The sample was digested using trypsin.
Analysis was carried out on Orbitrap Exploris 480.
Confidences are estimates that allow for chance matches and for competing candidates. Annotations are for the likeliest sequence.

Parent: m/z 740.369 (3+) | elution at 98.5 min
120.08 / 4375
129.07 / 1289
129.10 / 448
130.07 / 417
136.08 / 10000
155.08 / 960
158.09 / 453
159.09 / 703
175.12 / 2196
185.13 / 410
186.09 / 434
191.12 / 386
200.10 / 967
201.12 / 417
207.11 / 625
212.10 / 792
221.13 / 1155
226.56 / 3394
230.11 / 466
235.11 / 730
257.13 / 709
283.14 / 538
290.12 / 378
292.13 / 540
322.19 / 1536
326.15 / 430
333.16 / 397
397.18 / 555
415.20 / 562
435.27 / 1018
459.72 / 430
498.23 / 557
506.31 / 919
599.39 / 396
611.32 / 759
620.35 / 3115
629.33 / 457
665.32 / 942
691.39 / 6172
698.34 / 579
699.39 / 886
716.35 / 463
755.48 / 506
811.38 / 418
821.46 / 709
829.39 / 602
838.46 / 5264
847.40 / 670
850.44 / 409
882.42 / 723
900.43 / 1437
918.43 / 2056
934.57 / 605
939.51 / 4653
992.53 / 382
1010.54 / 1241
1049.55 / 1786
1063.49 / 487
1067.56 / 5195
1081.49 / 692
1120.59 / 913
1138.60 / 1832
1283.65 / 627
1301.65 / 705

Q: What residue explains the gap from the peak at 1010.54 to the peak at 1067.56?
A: The interval measures 57.02 and matches glycine (G), residue mass 57.02.

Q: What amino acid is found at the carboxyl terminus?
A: R, arginine.

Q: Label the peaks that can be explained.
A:
175.12 → y(1)
322.19 → y(2)
435.27 → y(3)
506.31 → y(4)
620.35 → y(5)
691.39 → y(6)
838.46 → y(7)
939.51 → y(8)
1010.54 → y(9)
1067.56 → y(10)
1138.60 → y(11)
1301.65 → y(12)
129.07 → b(2)
200.10 → b(3)
257.13 → b(4)
415.20 → b(6)
629.33 → b(8)
716.35 → b(9)
847.40 → b(10)
918.43 → b(11)
1081.49 → b(12)
158.09 → y(1)-17
992.53 → y(9)-18
1049.55 → y(10)-18
1120.59 → y(11)-18
1283.65 → y(12)-18
326.15 → b(5)-18
397.18 → b(6)-18
498.23 → b(7)-18
611.32 → b(8)-18
698.34 → b(9)-18
829.39 → b(10)-18
900.43 → b(11)-18
1063.49 → b(12)-18
185.13 → int(AL)
186.09 → int(AN)
201.12 → int(LS)
207.11 → int(AY-28)
212.10 → int(GAT-18)
230.11 → int(GAT)
235.11 → int(AY)
290.12 → int(SMA)
292.13 → int(YAG)
120.08 → imm F
136.08 → imm Y

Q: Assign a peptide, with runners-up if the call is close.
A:
1. AGAGSATLSMAYAGATFANALFR | 0.99